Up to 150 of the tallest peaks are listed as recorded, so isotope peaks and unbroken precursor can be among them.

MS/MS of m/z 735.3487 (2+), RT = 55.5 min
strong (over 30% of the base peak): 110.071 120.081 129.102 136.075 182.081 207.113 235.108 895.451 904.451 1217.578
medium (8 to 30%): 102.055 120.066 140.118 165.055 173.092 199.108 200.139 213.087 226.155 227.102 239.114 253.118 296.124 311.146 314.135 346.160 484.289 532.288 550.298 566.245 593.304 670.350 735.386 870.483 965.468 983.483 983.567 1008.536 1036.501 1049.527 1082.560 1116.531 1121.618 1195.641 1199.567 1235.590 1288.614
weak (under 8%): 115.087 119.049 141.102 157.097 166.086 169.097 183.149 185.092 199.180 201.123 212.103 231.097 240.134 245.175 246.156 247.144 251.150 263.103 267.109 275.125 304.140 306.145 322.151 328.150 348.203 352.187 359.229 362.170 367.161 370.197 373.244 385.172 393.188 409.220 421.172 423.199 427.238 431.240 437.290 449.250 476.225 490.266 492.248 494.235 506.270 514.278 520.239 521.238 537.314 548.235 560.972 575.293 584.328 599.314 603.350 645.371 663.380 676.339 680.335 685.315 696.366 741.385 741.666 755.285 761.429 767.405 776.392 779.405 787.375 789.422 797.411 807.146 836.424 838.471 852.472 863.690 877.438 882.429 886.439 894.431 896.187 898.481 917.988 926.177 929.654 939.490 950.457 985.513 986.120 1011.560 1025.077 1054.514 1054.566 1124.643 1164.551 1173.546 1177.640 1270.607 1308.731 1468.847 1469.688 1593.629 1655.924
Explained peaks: 182.081 = y1 | 253.118 = y2 | 566.245 = y5 | 950.457 = y8 | 1049.527 = y9 | 1164.551 = y10 | 1235.590 = y11 | 235.108 = b2 | 306.145 = b3 | 421.172 = b4 | 520.239 = b5 | 676.339 = b6 | 789.422 = b7 | 904.451 = b8 | 1116.531 = b10 | 1217.578 = b11 | 1288.614 = b12 | 548.235 = y5-H2O | 886.439 = b8-H2O | 492.248 = b9-H2O^2 | 1199.567 = b11-H2O | 1270.607 = b12-H2O | 207.113 = a2 | 761.429 = a7 | 1469.688 = precursor | 296.124 = int(PDT-H2O) | 314.135 = int(PDT) | 385.172 = int(PDTA) | 484.289 = int(DVRL) | 136.075 = imm. Y
Suggested sequence: YAADVRLDPDTAY
Assignment confidence: very high, 99%
Modifications: none | Precursor mass error: -0.4 ppm | Explained intensity: 36% | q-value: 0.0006 | Source protein: E3 ubiquitin-protein ligase TRIM68 (TRIM68, Q6AZZ1) | Measured neutral mass: 1468.683 Da | Stretches of unproven order: Y1-A2, P9-D10
Probable co-eluting peptide: SPHTAVKDFVIIPLHTTPET, charge 3, m/z 735.06; its peaks: 120.066 = y1 | 185.092 = b2 | 322.151 = b3 | 346.160 = y3 | 423.199 = b4 | 494.235 = b5 | 593.304 = b6 | 685.315 = y6 | 836.424 = b8 | 895.451 = y8 | 1008.536 = y9 | 1082.560 = b10 | 1121.618 = y10 | 1195.641 = b11 | 1308.731 = b12 | 1655.924 = b15

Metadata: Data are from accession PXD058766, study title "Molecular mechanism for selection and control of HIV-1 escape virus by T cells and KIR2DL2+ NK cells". Species in the dataset: Homo sapiens and Human immunodeficiency virus 1. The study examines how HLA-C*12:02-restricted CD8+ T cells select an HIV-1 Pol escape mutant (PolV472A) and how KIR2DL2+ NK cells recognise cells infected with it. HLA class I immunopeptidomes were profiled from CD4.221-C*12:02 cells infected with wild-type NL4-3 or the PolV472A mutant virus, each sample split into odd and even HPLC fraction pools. Sample conditions: strain: CD4.221-C*12:02; material: B lymphoblastoid cells; treatment: HIV-1 NL4-3 PolV472A infection; genotype: virus Pol V472A mutant; time: 3 days post infection; extract: HLA class I peptides (W6/32 immunoprecipitation); fraction: even fraction pool. Digestion: none; peptides measured without protease treatment. The mass spectrometer used for acquisition was Q Exactive HF.